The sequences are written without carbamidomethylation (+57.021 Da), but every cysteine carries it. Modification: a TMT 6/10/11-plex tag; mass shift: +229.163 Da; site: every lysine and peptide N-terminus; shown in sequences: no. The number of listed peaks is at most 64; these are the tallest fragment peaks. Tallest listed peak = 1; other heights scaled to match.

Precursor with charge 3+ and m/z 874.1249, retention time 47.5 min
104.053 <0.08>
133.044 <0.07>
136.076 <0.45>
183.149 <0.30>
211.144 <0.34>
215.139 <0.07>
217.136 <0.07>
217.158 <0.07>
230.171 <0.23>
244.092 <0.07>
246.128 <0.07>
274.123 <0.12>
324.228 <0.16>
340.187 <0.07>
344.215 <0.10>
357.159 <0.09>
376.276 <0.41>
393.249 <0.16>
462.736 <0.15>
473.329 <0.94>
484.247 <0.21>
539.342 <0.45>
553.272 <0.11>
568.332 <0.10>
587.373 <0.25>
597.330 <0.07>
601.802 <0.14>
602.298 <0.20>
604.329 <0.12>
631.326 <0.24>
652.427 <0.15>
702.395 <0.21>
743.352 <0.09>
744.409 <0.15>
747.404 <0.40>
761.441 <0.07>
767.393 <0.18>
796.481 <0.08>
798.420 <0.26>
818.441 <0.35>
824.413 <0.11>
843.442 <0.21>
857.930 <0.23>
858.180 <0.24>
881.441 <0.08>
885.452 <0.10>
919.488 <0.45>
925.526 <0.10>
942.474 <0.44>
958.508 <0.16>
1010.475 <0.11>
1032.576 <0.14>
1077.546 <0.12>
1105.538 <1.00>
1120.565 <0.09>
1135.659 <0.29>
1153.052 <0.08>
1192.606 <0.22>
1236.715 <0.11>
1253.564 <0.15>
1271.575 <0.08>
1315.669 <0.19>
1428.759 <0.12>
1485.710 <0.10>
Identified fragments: 376.28 y1; 473.33 y2; 587.37 y3; 747.40 y4; 818.44 y5; 919.49 y6; 1032.58 y7; 1192.61 y8; 602.30 b4; 798.42 b6; 885.45 b7; 942.47 b8; 1105.54 b9; 1315.67 b11; 1428.76 b12; 1077.55 a9; 183.15 int. PI-CO; 211.14 int. PI; 215.14 int. IT; 244.09 int. DAG; 246.13 int. IC-CO; 274.12 int. IC; 324.23 int. PII; 133.04 immonium C(cam); 136.08 immonium Y; 230.17 cleaved tag
Proposed peptide: EDAGPVSGYPIICITACNPK
Certainty: very strong
Mods: only the fixed ones
Chemical formula: C109[13C]8H188N26[15N]2O35S2
Precursor mass error: +3.3 ppm
Bond coverage: 14 of 19
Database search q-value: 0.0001
Neutral mass: 2619.353 Da

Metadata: Material from Rattus norvegicus was analysed. The sample: material: adenohypophysis; multiplexed conditions: negative control and GnRH (gonadorelin) treated. Protease for the digest: trypsin. How were the spectra acquired? On Q Exactive HF, using HCD.